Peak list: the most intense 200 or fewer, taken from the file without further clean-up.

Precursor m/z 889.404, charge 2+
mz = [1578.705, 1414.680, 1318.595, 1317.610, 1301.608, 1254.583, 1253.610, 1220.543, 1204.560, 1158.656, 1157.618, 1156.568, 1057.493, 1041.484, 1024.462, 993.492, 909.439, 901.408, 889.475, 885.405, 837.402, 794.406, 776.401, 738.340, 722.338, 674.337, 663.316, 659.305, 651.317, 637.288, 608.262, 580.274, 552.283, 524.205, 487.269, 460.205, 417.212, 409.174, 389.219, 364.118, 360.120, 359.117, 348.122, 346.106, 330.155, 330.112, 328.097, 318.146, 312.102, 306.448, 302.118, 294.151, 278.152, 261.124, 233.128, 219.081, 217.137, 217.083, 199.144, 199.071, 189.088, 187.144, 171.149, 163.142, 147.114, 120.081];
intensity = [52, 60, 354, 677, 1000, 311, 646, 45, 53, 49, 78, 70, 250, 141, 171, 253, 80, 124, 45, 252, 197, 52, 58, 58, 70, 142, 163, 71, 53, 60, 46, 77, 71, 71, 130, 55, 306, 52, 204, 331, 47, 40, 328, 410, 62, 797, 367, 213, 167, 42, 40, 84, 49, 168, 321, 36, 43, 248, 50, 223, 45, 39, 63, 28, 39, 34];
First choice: ESMLPYGVYTIDDM(ox)K
Conf.: 0.99
Other candidates: none
Chemical formula: C78H120N16O27S2
Calculated monoisotopic mass: 1776.7950 Da
Backbone bonds with an ion: 12 of 14
Source protein: General transcription and DNA repair factor IIH helicase subunit XPD (LOC113493797, A0A7E5VH90)
Residues: 167-181
Residues the ladder does not order: E1-S2, G7-V8
Fragment ions: 330.11: b3-H2O, 1317.61: y11, 1253.61: y11-CH4SO, 348.12: b3, 1254.58: b11, 417.21: internal-PYGV, 993.49: y9-CH4SO, 1057.49: y9, 217.08: b2, 199.07: b2-H2O, 318.15: internal-PYG, 837.40: y7-CH4SO, 674.34: y6-CH4SO, 901.41: y7, 294.15: y2, 659.31: y11(2+), 524.21: y4, 637.29: y5, 738.34: y6, 460.21: y4-CH4SO, 409.17: y3, 189.09: a2, 1220.54: y10, 147.11: y1

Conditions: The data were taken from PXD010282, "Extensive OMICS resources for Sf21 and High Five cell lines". The study's record names Spodoptera frugiperda and Trichoplusia ni. Recorded for this sample: strain: High Five; material: cells; extract: tryptic peptides, high pH reversed-phase prefractionated; method: MaxQuant Andromeda peak list, HCD FTMS. Enzymatic digestion was performed using trypsin. Where isotope peaks gave a fragment's charge, it was converted to its singly charged m/z.